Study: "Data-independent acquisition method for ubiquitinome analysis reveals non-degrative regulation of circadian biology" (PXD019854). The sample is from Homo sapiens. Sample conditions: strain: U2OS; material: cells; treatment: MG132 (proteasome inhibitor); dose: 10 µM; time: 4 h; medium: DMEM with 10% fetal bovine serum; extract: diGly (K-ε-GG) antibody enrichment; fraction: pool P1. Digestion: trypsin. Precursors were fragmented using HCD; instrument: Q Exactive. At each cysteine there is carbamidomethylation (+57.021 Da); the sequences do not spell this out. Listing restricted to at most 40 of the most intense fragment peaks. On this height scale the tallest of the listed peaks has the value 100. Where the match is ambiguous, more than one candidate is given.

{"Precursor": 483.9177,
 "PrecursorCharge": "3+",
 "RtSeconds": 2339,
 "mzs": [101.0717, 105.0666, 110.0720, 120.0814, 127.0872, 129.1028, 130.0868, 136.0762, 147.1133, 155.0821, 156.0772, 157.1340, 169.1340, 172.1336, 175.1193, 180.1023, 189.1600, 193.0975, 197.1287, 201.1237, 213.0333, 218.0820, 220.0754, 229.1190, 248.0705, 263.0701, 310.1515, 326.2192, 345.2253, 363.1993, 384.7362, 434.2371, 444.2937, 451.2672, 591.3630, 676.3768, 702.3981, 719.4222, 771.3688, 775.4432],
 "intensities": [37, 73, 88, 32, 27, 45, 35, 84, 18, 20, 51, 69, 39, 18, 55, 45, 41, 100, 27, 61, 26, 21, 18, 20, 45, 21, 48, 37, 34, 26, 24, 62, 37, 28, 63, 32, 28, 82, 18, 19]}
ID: ALM(+15.99)DEVVK(+114.04)ATSR 90%
Precursor mass error: +1.3 ppm
Intensity explained: 16%
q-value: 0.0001
Observed mass: 1448.731 Da
Identified fragments:
* 157.13 = a2+
* 434.24 = y4+
* 175.12 = y1+
* 676.38 = y5+
* 363.20 = y3+
* 775.44 = y6+
Another precursor seems to contribute: SCQFVAVR, 2+, precursor 483.75. Ions: b2+ 248.07, y3+ 345.23, y4+ 444.29, y5+ 591.36, y6+ 719.42